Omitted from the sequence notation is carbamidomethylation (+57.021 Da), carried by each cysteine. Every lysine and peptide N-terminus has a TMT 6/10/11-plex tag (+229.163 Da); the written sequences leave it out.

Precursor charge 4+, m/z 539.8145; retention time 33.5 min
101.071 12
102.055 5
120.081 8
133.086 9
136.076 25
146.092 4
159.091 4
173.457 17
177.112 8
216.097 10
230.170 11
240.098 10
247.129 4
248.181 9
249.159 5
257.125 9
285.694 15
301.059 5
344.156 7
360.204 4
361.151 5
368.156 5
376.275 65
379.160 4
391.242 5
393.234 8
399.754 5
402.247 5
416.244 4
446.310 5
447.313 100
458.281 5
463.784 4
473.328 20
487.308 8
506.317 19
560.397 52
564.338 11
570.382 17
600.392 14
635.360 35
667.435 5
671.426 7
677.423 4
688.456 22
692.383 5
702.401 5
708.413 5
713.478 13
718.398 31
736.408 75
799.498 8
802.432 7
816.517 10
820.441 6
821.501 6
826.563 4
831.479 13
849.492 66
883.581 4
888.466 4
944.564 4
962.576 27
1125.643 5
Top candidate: YLETLLYSQQQLAK (high, 99%)
Modifications: only the fixed ones
Molecular formula: C94[13C]8H164N20[15N]2O28
Calculated mass: 2155.2295 Da
Precursor mass error: -0.3 ppm
Bonds covered: 13 of 13
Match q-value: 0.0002
Source protein: Sorting nexin-1 (SNX1, Q13596)
Protein positions: 496-509
Species: Homo sapiens
Observed mass: 2155.229 Da
Peaks accounted for: 101.071 is imm Q; 102.055 is imm E; 136.076 is imm Y; 216.097 is SQ internal; 230.170 is cleaved tag; 257.125 is QQ internal; 344.156 is SQQ internal; 361.151 is YSQ-H2O internal; 376.275 is y1; 379.160 is YSQ internal; 393.234 is b1; 447.313 is y2; 506.317 is b2; 560.397 is y3; 635.360 is b3; 671.426 is y4-NH3; 688.456 is y4; 708.413 is a4; 718.398 is b4-H2O; 736.408 is b4; 816.517 is y5; 821.501 is a5; 831.479 is b5-H2O; 849.492 is b5; 944.564 is y6; 962.576 is b6; 1125.643 is b7

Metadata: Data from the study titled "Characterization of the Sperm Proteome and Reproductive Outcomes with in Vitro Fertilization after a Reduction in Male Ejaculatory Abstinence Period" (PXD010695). Species: Homo sapiens. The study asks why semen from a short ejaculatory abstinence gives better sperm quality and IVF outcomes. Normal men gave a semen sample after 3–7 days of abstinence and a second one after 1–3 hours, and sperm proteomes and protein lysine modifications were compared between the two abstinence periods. Conditions of this sample: material: sperm from semen; clinical group: normal. The proteins had been digested by trypsin. MS instrument: Orbitrap Fusion | fragmentation: HCD.